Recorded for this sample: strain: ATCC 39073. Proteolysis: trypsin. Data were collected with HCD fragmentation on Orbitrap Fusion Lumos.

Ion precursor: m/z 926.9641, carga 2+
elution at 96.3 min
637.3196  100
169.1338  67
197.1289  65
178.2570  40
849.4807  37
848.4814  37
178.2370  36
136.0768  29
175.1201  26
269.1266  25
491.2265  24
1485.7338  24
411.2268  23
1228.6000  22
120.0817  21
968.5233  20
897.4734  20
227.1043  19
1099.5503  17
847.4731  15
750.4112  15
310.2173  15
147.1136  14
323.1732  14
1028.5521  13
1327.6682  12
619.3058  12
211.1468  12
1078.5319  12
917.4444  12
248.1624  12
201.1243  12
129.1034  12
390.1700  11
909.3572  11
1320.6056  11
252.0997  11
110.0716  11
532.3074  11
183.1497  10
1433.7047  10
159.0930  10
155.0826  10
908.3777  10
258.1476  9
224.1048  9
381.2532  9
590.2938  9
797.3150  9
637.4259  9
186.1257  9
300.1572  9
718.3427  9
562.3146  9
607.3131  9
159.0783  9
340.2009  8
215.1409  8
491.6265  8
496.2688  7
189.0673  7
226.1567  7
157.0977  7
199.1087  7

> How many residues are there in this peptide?
Residues: 17.

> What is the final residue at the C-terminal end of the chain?
Lysine, symbol K.

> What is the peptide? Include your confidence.
NGPVGTVEMAFLPEYTK
Confidence: almost certain, 99%

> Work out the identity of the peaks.
147.1136 = y1 +K, 248.1624 = y2 +T, 411.2268 = y3 +Y, 637.3196 = y5 +PE, 750.4112 = y6 +L, 897.4734 = y7 +F, 968.5233 = y8 +A, 1099.5503 = y9 +M, 1228.6000 = y10 +E, 1327.6682 = y11 +V, 1485.7338 = y13 +GT, 269.1266 = b3 +NGP, 129.1034 = y1-H2O, 619.3058 = y5-H2O, 252.0997 = b3-NH3, 258.1476 = internal-VGT, 390.1700 = internal-PEY, 120.0817 = F immonium, 136.0768 = Y immonium